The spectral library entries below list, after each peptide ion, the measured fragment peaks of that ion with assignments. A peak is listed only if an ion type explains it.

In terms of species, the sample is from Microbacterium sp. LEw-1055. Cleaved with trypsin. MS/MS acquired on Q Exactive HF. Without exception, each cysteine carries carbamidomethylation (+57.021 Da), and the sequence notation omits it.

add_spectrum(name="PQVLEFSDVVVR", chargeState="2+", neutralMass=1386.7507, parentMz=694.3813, peak_mz=[1273.671, 1162.642, 950.492, 821.450, 674.384, 472.323, 325.186, 226.119, 198.124, 175.119, 120.080], intensity=[55, 274, 159, 161, 71, 202, 280, 999, 167, 206, 53], annotation=["y11-NH3", "y10", "y8", "y7", "y6", "y4", "b3", "b2", "a2", "y1", "imm F"])
Confidence in the match: near certain, 99%

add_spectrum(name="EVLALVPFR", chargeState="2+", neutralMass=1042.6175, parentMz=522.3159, peak_mz=[815.512, 702.425, 631.389, 518.308, 419.238, 402.214, 324.192, 298.214, 229.118, 211.108, 201.123, 185.129, 175.119, 157.133, 102.055, 86.097], intensity=[187, 292, 368, 309, 488, 71, 276, 54, 320, 76, 934, 162, 363, 170, 56, 999], annotation=["y7", "y6", "y5", "y4", "y3", "y3-NH3", "b3-H2O", "internal LAL", "b2", "b2-H2O", "a2", "internal LA", "y1", "internal LA-CO", "a1", "imm L/I"])
Confidence in the match: near certain, 99%

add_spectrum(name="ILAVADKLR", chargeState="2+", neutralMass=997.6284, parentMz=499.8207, peak_mz=[772.464, 602.366, 416.298, 227.174, 199.180, 175.119, 86.097, 72.081], intensity=[62, 38, 121, 133, 252, 45, 999, 565], annotation=["y7", "y5", "y3", "b2", "a2", "y1", "imm L/I", "imm V"])
Confidence in the match: near certain, 98%